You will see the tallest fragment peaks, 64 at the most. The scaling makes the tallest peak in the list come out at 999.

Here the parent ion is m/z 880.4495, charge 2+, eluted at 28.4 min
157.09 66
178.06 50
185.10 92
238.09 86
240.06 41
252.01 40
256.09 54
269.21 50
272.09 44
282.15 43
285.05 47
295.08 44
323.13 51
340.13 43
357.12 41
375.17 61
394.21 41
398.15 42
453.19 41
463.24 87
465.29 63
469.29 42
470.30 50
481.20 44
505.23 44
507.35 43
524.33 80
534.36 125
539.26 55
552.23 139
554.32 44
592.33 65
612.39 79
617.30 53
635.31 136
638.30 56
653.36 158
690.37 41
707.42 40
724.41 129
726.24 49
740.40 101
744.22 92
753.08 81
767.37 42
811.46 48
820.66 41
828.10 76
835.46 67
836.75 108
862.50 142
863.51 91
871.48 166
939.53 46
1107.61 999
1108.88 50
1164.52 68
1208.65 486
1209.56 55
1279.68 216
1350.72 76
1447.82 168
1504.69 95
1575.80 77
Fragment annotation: 1107.61 (y11+) | 1208.65 (y12+) | 1279.68 (y13+) | 1447.82 (y15+) | 871.48 (prec-H2O++) | 653.36 (b8+) | 552.23 (b7+) | 635.31 (b8-H2O+) | 724.41 (y15++) | 534.36 (b7-H2O+) | 740.40 (y7+) | 1504.69 (y16+) | 185.10 (y1+ or b2+) | 463.24 (b6-H2O+) | 238.09 (b3-H2O+) | 753.08 (y16++) | 524.33 (a7+ or y5-NH3+) | 612.39 (y6+) | 1350.72 (y14+) | 157.09 (a2+) | 1209.56 (y12+ isotope) | 256.09 (b3+) | 470.30 (y4+) | 811.46 (y8+) | 939.53 (y9+) | 481.20 (b6+) | 295.08 (b4-H2O+) | 554.32 (y11++) | 282.15 (y2+)
Hits:
  SPAGPAATPAQAQAASTPR[Label:13C(6)15N(4)] (prob. 99%)
Molecular formula: C67[13C]6H120N20[15N]4O26
Mass error: -2.5 ppm
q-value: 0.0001
Source protein: Treacle protein (TCOF1, Q13428)
Protein positions: 967-985
Taxon: Homo sapiens
Neutral mass: 1758.884 Da

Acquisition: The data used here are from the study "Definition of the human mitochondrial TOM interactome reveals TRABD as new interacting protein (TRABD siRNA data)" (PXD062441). Biological source: Homo sapiens. Sample conditions: strain: HEK293 Flp-In T-REx; material: whole cell lysate; medium: SILAC DMEM high glucose with 10% dialyzed FBS; time: 72 h after siRNA transfection; silac mix: TRABD siRNA versus non-targeting siRNA. enzyme=trypsin. The instrument in this experiment was Orbitrap Ascend; ions were fragmented by HCD. Fragment m/z values are accurate only to about 0.5.